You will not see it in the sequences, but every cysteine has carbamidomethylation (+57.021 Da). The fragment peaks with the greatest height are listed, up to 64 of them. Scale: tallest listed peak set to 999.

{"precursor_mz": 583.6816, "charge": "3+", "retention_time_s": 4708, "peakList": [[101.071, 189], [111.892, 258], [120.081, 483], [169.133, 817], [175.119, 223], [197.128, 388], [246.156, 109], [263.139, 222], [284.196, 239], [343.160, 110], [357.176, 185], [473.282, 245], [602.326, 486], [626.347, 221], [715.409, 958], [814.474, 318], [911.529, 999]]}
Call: IGLVQDLVPVLEQVAR
ID confidence: secure
Not ruled out: none in contention
Modified residues: none | Formula: C79H137N21O23 | Residues whose order the peaks leave open: I1-L3, V4-D6, L7-V8, Q13-V14
Assignments: y8 = 911.529, y6 = 715.409, internal VP-CO = 169.133, y5 = 602.326, internal VP = 197.128, y7 = 814.474, y4 = 473.282, b3 = 284.196, y1 = 175.119, b6 = 626.347, Imm-Q = 101.071, internal QDL = 357.176, internal VQD = 343.160, y2 = 246.156

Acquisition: The sample is from Synechococcus elongatus PCC 7942 = FACHB-805. Experimental condition: strain: PCC 7942; material: isolated thylakoid membranes; genotype: wild type; medium: BG11; treatment: growth light (40 µmol photons m-2 s-1); time: 14 days. The proteins were cleaved with trypsin. Acquisition instrument: Q Exactive.